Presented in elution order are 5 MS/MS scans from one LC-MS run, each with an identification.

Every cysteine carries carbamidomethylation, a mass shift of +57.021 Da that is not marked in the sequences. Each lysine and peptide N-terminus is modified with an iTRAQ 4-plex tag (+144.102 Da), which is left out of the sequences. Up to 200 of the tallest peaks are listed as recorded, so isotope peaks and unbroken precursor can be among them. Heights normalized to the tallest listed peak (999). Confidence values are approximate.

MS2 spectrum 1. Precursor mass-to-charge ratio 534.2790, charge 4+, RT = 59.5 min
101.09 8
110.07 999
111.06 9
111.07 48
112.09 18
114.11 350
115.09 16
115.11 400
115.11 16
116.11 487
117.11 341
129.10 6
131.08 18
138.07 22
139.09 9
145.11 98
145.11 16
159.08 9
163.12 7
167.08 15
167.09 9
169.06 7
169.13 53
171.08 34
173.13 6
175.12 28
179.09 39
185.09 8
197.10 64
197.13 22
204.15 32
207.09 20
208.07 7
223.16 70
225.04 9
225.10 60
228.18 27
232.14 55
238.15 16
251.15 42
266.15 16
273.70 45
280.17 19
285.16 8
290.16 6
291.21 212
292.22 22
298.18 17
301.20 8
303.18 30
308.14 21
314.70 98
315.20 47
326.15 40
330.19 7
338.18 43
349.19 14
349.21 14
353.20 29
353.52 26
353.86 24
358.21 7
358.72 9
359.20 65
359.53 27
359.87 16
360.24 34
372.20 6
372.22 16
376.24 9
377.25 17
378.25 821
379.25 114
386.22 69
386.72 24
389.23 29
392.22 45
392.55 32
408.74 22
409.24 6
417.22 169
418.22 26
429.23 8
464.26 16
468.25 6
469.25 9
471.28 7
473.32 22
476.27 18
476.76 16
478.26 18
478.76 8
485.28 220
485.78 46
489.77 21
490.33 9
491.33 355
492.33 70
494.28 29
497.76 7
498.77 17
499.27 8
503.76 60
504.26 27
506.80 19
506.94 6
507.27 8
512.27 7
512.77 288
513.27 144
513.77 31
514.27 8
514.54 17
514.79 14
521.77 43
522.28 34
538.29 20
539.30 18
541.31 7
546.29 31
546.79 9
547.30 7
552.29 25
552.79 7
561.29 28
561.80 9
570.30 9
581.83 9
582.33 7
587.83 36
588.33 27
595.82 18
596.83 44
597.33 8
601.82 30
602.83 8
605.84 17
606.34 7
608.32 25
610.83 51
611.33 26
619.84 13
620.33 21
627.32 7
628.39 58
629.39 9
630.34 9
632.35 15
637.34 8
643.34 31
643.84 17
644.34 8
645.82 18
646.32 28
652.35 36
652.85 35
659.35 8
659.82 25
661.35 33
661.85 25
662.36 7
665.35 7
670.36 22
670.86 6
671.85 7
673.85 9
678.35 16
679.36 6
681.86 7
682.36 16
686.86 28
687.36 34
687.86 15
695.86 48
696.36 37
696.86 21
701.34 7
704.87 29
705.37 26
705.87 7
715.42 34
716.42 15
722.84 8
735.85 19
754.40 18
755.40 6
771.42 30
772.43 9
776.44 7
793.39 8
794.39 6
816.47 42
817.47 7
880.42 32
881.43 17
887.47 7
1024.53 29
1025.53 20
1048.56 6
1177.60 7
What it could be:
* SANPTRPSS[Phospho]PVTSHISK | strong, 95%
Modifications: phosphorylation on S9; Theoretical neutral mass: 2133.0823 Da; Precursor error: +2.1 ppm; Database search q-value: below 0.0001; Protein: Ubiquitin carboxyl-terminal hydrolase BAP1 (Bap1, Q99PU7); Position in protein: 512-528; Order taken from the database: P4-R6, P7-S8, P10-V11
Fragment ions:
110.07 imm(H)
111.07 imm(H) isotope
112.09 imm(R-NH3)
114.11 tag reporter
115.11 tag reporter
115.11 tag reporter
116.11 tag reporter
117.11 tag reporter
145.11 tag ion
167.08 int(PS-H2O)
169.13 int(PV-CO)
185.09 int(PS)
197.10 int(SH-CO)
197.13 int(PV)
204.15 a(1)
207.09 int(SH-H2O)
223.16 int(HI-CO)
225.10 int(SH)
232.14 b(1)
251.15 int(HI)
280.17 int(PVT-H2O)
291.21 y(1)
292.22 y(1) isotope
298.18 int(PVT)
303.18 b(2)
308.14 int(TSH-H2O)
314.70 y(4)(2+)
315.20 y(4)(2+) isotope
326.15 int(TSH)
338.18 int(SHI)
349.21 y(5)-H2O(2+)
358.21 y(5)(2+)
360.24 y(2)-H2O
378.25 y(2)
379.25 y(2) isotope
386.22 b(6)(2+)
386.72 b(6)(2+) isotope
389.23 a(3)
408.74 y(6)(2+)
409.24 y(6)(2+) isotope
417.22 b(3)
418.22 b(3) isotope
469.25 b(8)-H2O(2+)
473.32 y(3)-H2O
478.26 b(8)(2+)
478.76 b(8)(2+) isotope
491.33 y(3)
492.33 y(3) isotope
506.80 y(8)(2+)
512.77 b(9)-H3PO4(2+)
513.27 b(9)-H3PO4(2+) isotope
513.77 b(9)-H3PO4(2+) 2nd isotope
514.27 b(9)-H3PO4(2+) 3rd isotope
541.31 y(9)-H3PO4(2+)
561.29 b(10)-H3PO4(2+)
561.80 b(10)-H3PO4(2+) isotope
610.83 b(11)-H3PO4(2+)
611.33 b(11)-H3PO4(2+) isotope
628.39 y(4)
629.39 y(4) isotope
659.82 b(11)(2+)
661.35 b(12)-H3PO4(2+)
661.85 b(12)-H3PO4(2+) isotope
662.36 b(12)-H3PO4(2+) 2nd isotope
701.34 b(12)-H2O(2+)
704.87 b(13)-H3PO4(2+)
705.37 b(13)-H3PO4(2+) isotope
705.87 b(13)-H3PO4(2+) 2nd isotope
715.42 y(5)
716.42 y(5) isotope
754.40 b(6)-NH3
755.40 b(6)-NH3 isotope
771.42 b(6)
772.43 b(6) isotope
816.47 y(6)
817.47 y(6) isotope
1024.53 b(9)-H3PO4
1025.53 b(9)-H3PO4 isotope

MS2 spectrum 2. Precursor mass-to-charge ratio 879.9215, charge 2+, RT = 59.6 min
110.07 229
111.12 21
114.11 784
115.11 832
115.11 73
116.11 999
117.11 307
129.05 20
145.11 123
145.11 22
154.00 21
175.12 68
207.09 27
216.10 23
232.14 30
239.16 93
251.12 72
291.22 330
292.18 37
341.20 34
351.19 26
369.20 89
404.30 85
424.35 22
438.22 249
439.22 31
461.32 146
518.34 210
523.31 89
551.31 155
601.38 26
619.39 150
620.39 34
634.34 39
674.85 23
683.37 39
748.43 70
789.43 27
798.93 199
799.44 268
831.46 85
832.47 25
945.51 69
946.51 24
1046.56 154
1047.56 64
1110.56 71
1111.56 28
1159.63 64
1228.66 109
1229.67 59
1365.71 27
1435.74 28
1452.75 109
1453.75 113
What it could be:
* SHS[Phospho]ITNM[Oxidation]ETGGLK | very strong, 98%
Modifications: phosphorylation on S3 and oxidation on M7; Theoretical neutral mass: 1757.8263 Da; Precursor error: +1.2 ppm; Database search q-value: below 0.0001; Protein: Erbin (Erbin, Q80TH2); Position in protein: 867-879; Order taken from the database: S3-I4, T5-M7
Fragment ions:
110.07 imm(H)
114.11 tag reporter
115.11 tag reporter
115.11 tag reporter
116.11 tag reporter
117.11 tag reporter
145.11 tag ion
216.10 int(TN)
232.14 b(1)
291.22 y(1)
341.20 a(2)
351.19 b(2)-H2O
369.20 b(2)
404.30 y(2)
438.22 b(3)-H3PO4
439.22 b(3)-H3PO4 isotope
461.32 y(3)
518.34 y(4)
551.31 b(4)-H3PO4
601.38 y(5)-H2O
619.39 y(5)
620.39 y(5) isotope
748.43 y(6)
945.51 y(8)-CH4SO
946.51 y(8)-CH4SO isotope
1046.56 y(9)-CH4SO
1047.56 y(9)-CH4SO isotope
1110.56 y(9)
1111.56 y(9) isotope

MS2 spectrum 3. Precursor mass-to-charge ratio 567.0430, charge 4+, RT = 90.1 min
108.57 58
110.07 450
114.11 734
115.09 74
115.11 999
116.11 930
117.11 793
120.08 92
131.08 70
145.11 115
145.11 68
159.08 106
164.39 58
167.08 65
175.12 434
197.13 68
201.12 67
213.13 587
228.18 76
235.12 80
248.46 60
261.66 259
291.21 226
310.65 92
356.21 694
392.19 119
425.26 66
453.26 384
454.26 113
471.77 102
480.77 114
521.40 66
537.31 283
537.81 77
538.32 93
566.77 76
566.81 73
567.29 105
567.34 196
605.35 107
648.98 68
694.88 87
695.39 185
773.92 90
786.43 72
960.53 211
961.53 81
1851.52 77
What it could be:
* AAS[Phospho]PPASASDLIEQQQKR | strong, 90%
Modifications: phosphorylation on S3; Theoretical neutral mass: 2264.1406 Da; Precursor error: +1.0 ppm; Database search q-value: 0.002; Protein: Striatin-interacting protein 1 (Strip1, Q8C079); Position in protein: 333-350; Order taken from the database: A1-A6, S7-A8, S9-L11, E13-K17
Fragment ions:
114.11 tag reporter
115.11 tag reporter
116.11 tag reporter
117.11 tag reporter
131.08 int(AS-CO)
145.11 tag ion
159.08 int(AS)
175.12 y(1)
356.21 b(3)-H3PO4
453.26 b(4)-H3PO4
454.26 b(4)-H3PO4 isotope
471.77 y(6)-H2O(2+)
480.77 y(6)(2+)
537.31 y(7)(2+)
537.81 y(7)(2+) isotope
538.32 y(7)(2+) 2nd isotope
694.88 y(10)(2+)
773.92 y(12)(2+)
960.53 y(6)
961.53 y(6) isotope

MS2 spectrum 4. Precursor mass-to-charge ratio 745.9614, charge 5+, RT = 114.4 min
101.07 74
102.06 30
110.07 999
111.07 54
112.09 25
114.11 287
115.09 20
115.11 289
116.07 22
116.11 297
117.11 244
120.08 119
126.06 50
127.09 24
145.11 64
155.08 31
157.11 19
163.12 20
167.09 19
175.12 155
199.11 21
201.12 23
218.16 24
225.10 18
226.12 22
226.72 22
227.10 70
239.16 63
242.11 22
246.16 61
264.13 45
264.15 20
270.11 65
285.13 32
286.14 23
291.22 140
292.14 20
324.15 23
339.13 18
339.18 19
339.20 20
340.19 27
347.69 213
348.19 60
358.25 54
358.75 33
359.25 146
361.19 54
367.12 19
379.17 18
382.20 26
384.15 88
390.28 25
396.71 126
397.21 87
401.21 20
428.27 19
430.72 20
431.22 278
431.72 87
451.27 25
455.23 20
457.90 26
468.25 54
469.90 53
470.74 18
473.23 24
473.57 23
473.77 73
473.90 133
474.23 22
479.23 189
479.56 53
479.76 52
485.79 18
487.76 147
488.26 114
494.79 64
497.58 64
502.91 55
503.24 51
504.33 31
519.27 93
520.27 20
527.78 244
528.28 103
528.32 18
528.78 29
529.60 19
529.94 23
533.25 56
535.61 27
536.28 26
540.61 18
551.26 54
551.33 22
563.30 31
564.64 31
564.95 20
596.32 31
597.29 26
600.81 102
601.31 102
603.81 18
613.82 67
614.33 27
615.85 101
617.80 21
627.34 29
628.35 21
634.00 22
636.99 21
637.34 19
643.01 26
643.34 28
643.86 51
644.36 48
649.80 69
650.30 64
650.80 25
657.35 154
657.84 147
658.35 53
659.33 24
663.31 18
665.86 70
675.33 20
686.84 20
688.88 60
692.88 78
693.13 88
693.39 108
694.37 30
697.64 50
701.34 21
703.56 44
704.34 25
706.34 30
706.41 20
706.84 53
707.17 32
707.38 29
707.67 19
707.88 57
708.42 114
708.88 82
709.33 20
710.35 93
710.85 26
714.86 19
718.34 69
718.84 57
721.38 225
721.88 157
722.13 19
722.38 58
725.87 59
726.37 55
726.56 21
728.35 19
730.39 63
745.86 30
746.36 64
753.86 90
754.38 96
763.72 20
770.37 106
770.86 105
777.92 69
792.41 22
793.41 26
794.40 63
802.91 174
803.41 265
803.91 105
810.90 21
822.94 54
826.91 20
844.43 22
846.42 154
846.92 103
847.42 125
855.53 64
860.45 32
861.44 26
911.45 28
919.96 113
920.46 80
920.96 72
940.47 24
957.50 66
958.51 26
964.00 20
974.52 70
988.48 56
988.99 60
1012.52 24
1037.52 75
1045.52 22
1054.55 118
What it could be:
* TAFGRDS[Phospho]LPELQLHFSPGHSTAPPPS[Phospho]PHRER | strong, 90%
Modifications: phosphorylation on S7 and phosphorylation on S26; Theoretical neutral mass: 3724.7423 Da; Precursor error: +7.6 ppm; Protein: Tight junction-associated protein 1 (Tjap1, Q9DCD5); Position in protein: 427-457; Order taken from the database: A2-R5, S7-E10, F15-S16, P17-S26, P27-E30
Fragment ions:
101.07 imm(Q)
102.06 imm(E)
110.07 imm(H)
111.07 imm(H) isotope
112.09 imm(R-NH3)
114.11 tag reporter
115.11 tag reporter
116.11 tag reporter
117.11 tag reporter
120.08 imm(F)
127.09 int(PG-CO)
145.11 tag ion
155.08 int(PG)
157.11 y(1)-H2O
175.12 y(1)
199.11 int(PE-CO)
218.16 a(1)
225.10 int(HS)
227.10 int(PE)
242.11 int(SPG)
246.16 b(1)
285.13 int(HF)
292.14 int(PGH)
339.18 y(5)-NH3(2+)
339.20 b(5)(2+)
340.19 int(LPE)
347.69 y(5)(2+)
348.19 y(5)(2+) isotope
379.17 int(SPGH)
382.20 y(6)-H3PO4(2+)
396.71 b(6)(2+)
397.21 b(6)(2+) isotope
430.72 y(7)-H3PO4(2+)
431.22 b(7)-H3PO4(2+)
431.72 b(7)-H3PO4(2+) isotope
468.25 int(PELQ)
487.76 b(8)-H3PO4(2+)
488.26 b(8)-H3PO4(2+) isotope
527.78 y(9)-H3PO4(2+)
528.28 y(9)-H3PO4(2+) isotope
528.78 y(9)-H3PO4(2+) 2nd isotope
551.26 int(PGHSTA)
563.30 y(10)-H3PO4(2+)
597.29 b(14)(3+)
600.81 b(10)-H3PO4(2+)
601.31 b(10)-H3PO4(2+) isotope
613.82 y(11)-H3PO4(2+)
614.33 y(11)-H3PO4(2+) isotope
649.80 b(10)(2+)
650.30 b(10)(2+) isotope
650.80 b(10)(2+) 2nd isotope
657.35 b(11)-H3PO4(2+)
675.33 b(16)(3+)
694.37 y(5)
706.34 b(11)(2+)
721.38 b(12)-H3PO4(2+)
721.88 b(12)-H3PO4(2+) isotope
722.38 b(12)-H3PO4(2+) 2nd isotope
725.87 y(13)-H3PO4(2+)
726.37 y(13)-H3PO4(2+) isotope
754.38 y(14)-H3PO4(2+)
770.37 b(12)(2+)
770.86 b(12)(2+) isotope
777.92 b(13)-H3PO4(2+)
792.41 b(6)
802.91 y(15)-H3PO4(2+)
803.41 y(15)-H3PO4(2+) isotope
803.91 y(15)-H3PO4(2+) 2nd isotope
826.91 b(13)(2+)
846.42 y(16)-H3PO4(2+)
846.92 y(16)-H3PO4(2+) isotope
847.42 y(16)-H3PO4(2+) 2nd isotope
860.45 y(7)-H3PO4
861.44 b(7)-H3PO4
919.96 y(17)-H3PO4(2+)
920.46 y(17)-H3PO4(2+) isotope
920.96 y(17)-H3PO4(2+) 2nd isotope
957.50 y(8)-H3PO4
974.52 b(8)-H3PO4
988.48 y(18)-H3PO4(2+)
988.99 y(18)-H3PO4(2+) isotope
1054.55 y(9)-H3PO4

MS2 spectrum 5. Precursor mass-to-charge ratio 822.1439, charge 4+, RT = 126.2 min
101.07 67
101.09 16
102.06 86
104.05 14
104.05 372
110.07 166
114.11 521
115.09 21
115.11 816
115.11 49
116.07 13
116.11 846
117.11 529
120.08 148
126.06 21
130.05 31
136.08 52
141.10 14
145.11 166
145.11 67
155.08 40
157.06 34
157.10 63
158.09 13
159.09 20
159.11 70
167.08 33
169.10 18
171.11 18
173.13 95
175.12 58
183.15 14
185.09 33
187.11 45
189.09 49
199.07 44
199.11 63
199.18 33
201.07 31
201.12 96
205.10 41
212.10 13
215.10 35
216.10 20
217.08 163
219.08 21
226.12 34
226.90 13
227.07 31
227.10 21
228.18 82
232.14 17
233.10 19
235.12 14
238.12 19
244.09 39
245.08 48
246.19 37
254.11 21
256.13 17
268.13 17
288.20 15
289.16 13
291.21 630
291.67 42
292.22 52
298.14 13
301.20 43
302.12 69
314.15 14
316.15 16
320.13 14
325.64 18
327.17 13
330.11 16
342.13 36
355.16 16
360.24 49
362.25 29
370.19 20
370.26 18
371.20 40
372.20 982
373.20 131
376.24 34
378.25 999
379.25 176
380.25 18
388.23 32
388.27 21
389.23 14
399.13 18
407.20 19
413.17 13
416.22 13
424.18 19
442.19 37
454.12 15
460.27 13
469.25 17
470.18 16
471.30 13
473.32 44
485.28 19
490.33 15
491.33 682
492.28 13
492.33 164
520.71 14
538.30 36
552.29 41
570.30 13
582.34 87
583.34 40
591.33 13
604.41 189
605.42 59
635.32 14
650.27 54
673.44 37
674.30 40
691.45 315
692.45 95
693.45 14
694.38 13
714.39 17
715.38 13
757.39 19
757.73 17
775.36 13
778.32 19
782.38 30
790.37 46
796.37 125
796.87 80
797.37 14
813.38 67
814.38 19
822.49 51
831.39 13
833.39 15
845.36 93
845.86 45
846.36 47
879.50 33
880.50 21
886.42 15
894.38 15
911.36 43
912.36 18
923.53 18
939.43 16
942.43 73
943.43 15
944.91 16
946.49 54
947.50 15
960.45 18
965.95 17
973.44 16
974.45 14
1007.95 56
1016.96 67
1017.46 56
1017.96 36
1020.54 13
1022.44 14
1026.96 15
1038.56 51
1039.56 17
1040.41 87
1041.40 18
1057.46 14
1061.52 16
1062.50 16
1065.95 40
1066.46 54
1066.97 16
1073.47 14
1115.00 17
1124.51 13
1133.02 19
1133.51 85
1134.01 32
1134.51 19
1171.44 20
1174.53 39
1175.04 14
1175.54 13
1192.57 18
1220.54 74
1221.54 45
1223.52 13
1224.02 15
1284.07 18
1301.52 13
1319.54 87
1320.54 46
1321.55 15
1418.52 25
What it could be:
* SGT[Phospho]PTQDEMMDKPTSSSVDTMSLLSK | strong, 85%
Modifications: phosphorylation on T3; Theoretical neutral mass: 3284.5229 Da; Precursor error: +7.2 ppm; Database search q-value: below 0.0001; Protein: Regulation of nuclear pre-mRNA domain-containing protein 2 (Rprd2, Q6NXI6); Position in protein: 749-774; Order taken from the database: P4-D7, M10-K12, P13-V18, T20-M21
Fragment ions:
101.07 imm(Q)
102.06 imm(E)
104.05 imm(M)
114.11 tag reporter
115.11 tag reporter
115.11 tag reporter
116.11 tag reporter
117.11 tag reporter
145.11 tag ion
159.11 int(SV-CO)
169.10 int(SV-H2O)
171.11 int(PT-CO)
173.13 int(SL-CO)
187.11 int(SV)
189.09 int(TS)
199.07 int(DT-H2O)
199.11 int(PT)
201.07 int(MS-H2O)
201.12 int(SL)
205.10 int(TM-CO)
215.10 int(VD)
216.10 int(QD-CO)
217.08 int(DT)
219.08 int(MS)
227.07 int(DE-H2O)
232.14 b(1)
233.10 int(TM)
244.09 int(QD)
245.08 int(DE)
289.16 b(2)
291.21 y(1)
292.22 y(1) isotope
298.14 int(VDT-H2O)
302.12 int(TMS-H2O)
316.15 int(VDT)
320.13 int(TMS)
327.17 int(PTQ)
360.24 y(2)-H2O
370.26 int(KP)
372.20 b(3)-H3PO4
373.20 b(3)-H3PO4 isotope
378.25 y(2)
379.25 y(2) isotope
380.25 y(2) 2nd isotope
388.23 int(DK)
389.23 int(DK) isotope
442.19 int(PTQD)
469.25 b(4)-H3PO4
470.18 b(3)
471.30 int(KPT)
473.32 y(3)-H2O
485.28 int(DKP)
491.33 y(3)
492.33 y(3) isotope
570.30 b(5)-H3PO4
604.41 y(4)
605.42 y(4) isotope
650.27 b(5)-H2O
673.44 y(5)-H2O
691.45 y(5)
692.45 y(5) isotope
693.45 y(5) 2nd isotope
778.32 b(6)-H2O
796.37 b(12)-H3PO4(2+)
796.87 b(12)-H3PO4(2+) isotope
797.37 b(12)-H3PO4(2+) 2nd isotope
813.38 b(7)-H3PO4
814.38 b(7)-H3PO4 isotope
845.36 b(12)(2+)
845.86 b(12)(2+) isotope
846.36 b(12)(2+) 2nd isotope
911.36 b(7)
912.36 b(7) isotope
923.53 y(7)
942.43 b(8)-H3PO4
943.43 b(8)-H3PO4 isotope
1020.54 y(8)-H2O
1022.44 b(16)-H2O(2+)
1038.56 y(8)
1039.56 y(8) isotope
1040.41 b(8)
1041.40 b(8) isotope
1065.95 b(17)-H2O(2+)
1073.47 b(9)-H3PO4
1133.02 b(19)-H3PO4(2+)
1171.44 b(9)
1223.52 b(20)-H2O(2+)
1224.02 b(20)-H2O(2+) isotope
1319.54 b(11)-H3PO4
1320.54 b(11)-H3PO4 isotope

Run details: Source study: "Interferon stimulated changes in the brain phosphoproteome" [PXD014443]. The sample was obtained from Mus musculus. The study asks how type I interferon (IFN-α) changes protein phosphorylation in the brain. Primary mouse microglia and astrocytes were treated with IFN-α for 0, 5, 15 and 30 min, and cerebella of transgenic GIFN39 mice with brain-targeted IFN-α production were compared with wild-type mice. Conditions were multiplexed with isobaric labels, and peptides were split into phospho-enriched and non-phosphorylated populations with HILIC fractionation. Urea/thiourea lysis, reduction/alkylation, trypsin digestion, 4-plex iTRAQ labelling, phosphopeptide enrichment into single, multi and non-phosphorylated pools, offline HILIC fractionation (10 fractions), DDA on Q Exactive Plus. Recorded for this sample: material: primary astrocytes; extract: singly phosphorylated peptides; fraction: 2. Protease: trypsin.